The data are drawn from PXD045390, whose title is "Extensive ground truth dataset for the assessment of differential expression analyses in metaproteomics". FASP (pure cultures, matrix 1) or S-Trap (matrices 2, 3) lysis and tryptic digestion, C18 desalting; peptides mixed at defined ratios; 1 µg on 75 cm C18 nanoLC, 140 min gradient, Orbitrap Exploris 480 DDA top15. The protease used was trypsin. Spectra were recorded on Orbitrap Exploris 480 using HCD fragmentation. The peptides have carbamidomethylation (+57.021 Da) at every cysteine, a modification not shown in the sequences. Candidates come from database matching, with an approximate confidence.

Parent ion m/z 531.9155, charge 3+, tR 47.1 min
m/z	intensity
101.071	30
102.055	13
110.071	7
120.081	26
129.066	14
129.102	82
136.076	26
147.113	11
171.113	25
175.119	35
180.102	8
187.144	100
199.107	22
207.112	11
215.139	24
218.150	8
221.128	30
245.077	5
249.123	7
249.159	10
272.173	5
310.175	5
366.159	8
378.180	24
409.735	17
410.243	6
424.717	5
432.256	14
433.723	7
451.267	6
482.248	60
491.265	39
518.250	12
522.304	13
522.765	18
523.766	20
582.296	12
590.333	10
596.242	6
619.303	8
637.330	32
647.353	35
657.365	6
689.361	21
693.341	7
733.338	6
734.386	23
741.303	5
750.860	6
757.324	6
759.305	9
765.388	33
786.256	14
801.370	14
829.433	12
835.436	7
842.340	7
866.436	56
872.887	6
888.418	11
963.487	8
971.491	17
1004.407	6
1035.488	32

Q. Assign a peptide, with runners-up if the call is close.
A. GANDHTYTSGVICAK (prob. 0.99)

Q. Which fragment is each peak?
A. y1 = 147.113, y2 = 218.150, y3 = 378.180, y4 = 491.265, y5 = 590.333, y6 = 647.353, y7 = 734.386, y8 = 835.436, y13++ = 733.338, b2 = 129.066, b6 = 596.242, b7 = 759.305, b10 = 1004.407, y1-H2O = 129.102, b8-H2O = 842.340, a2 = 101.071, Imm-H = 110.071, Imm-Y = 136.076
Probable second peptide in the scan: TPTQDAYIR, charge 2, m/z 532.77; its peaks: y1 = 175.119, b2 = 199.107, y3 = 451.267, y4 = 522.304, y5 = 637.330, y6 = 765.388, y7 = 866.436, y8 = 963.487